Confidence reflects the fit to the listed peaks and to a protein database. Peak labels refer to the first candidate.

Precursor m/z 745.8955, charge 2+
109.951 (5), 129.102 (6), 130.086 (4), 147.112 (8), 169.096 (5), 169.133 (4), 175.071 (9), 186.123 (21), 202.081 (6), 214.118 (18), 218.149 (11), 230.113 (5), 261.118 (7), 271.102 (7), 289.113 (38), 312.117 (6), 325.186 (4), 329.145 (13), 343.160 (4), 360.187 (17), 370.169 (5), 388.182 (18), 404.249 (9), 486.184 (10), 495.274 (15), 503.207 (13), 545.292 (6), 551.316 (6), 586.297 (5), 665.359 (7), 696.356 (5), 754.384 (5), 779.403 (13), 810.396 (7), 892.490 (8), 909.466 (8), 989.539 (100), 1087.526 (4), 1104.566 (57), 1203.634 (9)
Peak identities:
147.11,y1 +K
810.40,y8
909.47,y9 +V
696.36,y14++
129.10,y1-H2O
130.09,y1-NH3
169.13,a2
Best candidate: VPASNIVGEIGSGYK
Conf.: probable
Alternative assignments: none in contention
Calculated monoisotopic mass: 1489.7777 Da | Matched intensity: 8% | Backbone bonds with an ion: 4 of 14 | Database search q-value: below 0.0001 | Order not shown by the fragments: P2-I6, G8-Y14
Further peaks fit a co-eluting peptide: SSNVDPLNNFSVAK (2+), giving b2 175.07, y2 218.15, b3 289.11, b4 388.18, y4 404.25, b5 503.21, y5 551.32, y6 665.36, y7 779.40, y8 892.49, y9 989.54, y10 1104.57, y11 1203.63

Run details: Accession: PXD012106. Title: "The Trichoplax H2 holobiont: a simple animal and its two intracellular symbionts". The sample was obtained from Trichoplax sp. H2. Sample conditions: material: whole animals. Digestion enzyme: trypsin. For these measurements the instrument was Q Exactive and fragmentation was done by HCD.